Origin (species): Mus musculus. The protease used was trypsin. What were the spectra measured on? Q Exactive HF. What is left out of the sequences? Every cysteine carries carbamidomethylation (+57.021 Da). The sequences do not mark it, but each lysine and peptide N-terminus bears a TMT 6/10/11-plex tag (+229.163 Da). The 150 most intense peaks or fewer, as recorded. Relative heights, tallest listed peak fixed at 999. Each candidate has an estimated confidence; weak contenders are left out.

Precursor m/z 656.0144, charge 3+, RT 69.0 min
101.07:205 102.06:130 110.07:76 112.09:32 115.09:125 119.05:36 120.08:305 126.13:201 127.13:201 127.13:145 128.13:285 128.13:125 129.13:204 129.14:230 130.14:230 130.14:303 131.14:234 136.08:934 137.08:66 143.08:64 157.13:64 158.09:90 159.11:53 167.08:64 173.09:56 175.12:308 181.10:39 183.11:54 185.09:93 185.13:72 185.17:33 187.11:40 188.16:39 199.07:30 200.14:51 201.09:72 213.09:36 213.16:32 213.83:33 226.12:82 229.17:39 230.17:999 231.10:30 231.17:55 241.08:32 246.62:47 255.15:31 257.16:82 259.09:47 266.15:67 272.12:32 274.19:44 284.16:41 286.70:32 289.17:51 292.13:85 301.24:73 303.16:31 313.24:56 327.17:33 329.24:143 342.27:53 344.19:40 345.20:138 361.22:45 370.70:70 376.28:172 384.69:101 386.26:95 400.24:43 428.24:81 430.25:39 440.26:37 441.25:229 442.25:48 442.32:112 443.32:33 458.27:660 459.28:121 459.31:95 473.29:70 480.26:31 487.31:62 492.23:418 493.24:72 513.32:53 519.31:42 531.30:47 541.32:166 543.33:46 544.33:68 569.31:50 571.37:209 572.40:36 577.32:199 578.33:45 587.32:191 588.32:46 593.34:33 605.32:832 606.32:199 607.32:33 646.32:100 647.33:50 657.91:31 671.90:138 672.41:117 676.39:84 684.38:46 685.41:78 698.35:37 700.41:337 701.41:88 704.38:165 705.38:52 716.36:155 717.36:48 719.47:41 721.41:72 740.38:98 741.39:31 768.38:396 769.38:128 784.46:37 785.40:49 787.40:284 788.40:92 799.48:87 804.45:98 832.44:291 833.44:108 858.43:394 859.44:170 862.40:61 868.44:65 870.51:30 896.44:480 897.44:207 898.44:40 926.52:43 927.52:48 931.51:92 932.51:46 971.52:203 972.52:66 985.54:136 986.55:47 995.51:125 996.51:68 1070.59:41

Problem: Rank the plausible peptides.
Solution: DM[Oxidation]LYQVLAAEEPSVR
Reliability: almost certain
Could also be: none found

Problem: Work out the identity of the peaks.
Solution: y1 = 175.12, y2 = 274.19, y3 = 361.22, y4 = 458.27, y5 = 587.32, y6 = 716.36, y7 = 787.40, y8 = 858.43, y9 = 971.52, y10 = 1070.59, b1 = 345.20, b2 = 492.23, b3 = 605.32, b4 = 768.38, b5 = 896.44, b6 = 995.51, y1-NH3 = 158.09, y2-NH3 = 257.16, y3-NH3 = 344.19, y4-H2O = 440.26, y4-NH3 = 441.25, y5-H2O = 569.31, y6-H2O = 698.35, b2-CH4SO = 428.24, b3-CH4SO = 541.32, b4-CH4SO = 704.38, b5-CH4SO = 832.44, b6-CH4SO = 931.51, a3 = 577.32, a4 = 740.38, a5 = 868.44, internal AA-CO = 115.09, internal AA = 143.08, internal LA-CO = 157.13, internal SV-CO = 159.11, internal PS-H2O = 167.08, internal AE-CO = 173.09, internal PS = 185.09, internal LA = 185.13, internal VL-CO = 185.17, internal SV = 187.11, internal AE = 201.09, internal VL = 213.16, internal EE-CO = 231.10, internal EE-H2O = 241.08, internal EE = 259.09, internal PSV-H2O = 266.15, internal AAE = 272.12, internal PSV = 284.16, internal YQ = 292.13, imm Q = 101.07, imm E = 102.06, imm R-NH3 = 112.09, imm Y = 136.08, whole tag = 230.17, tag reporter = 126.13, tag reporter = 127.13, tag reporter = 127.13, tag reporter = 128.13, tag reporter = 128.13, tag reporter = 129.13, tag reporter = 129.14, tag reporter = 130.14, tag reporter = 130.14, tag reporter = 131.14, imm Y iso1 = 137.08, whole tag iso1 = 231.17, y4-NH3 iso1 = 442.25, y4 iso1 = 459.28, b2 iso1 = 493.24, a3 iso1 = 578.33, y5 iso1 = 588.32, b3 iso1 = 606.32, b4-CH4SO iso1 = 705.38, y6 iso1 = 717.36, a4 iso1 = 741.39, b4 iso1 = 769.38, y7 iso1 = 788.40, b5-CH4SO iso1 = 833.44, y8 iso1 = 859.44, b5 iso1 = 897.44, b5 iso2 = 898.44, b6-CH4SO iso1 = 932.51, y9 iso1 = 972.52, b6 iso1 = 996.51

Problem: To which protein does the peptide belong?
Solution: Sepiapterin reductase (Spr, Q64105), residues 179 to 193.

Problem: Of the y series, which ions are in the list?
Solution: y1, y2, y3, y4, y5, y6, y7, y8, y9 and y10.

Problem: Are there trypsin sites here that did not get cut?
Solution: None were missed.

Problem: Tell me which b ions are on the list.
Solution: b1, b2, b3, b4, b5 and b6.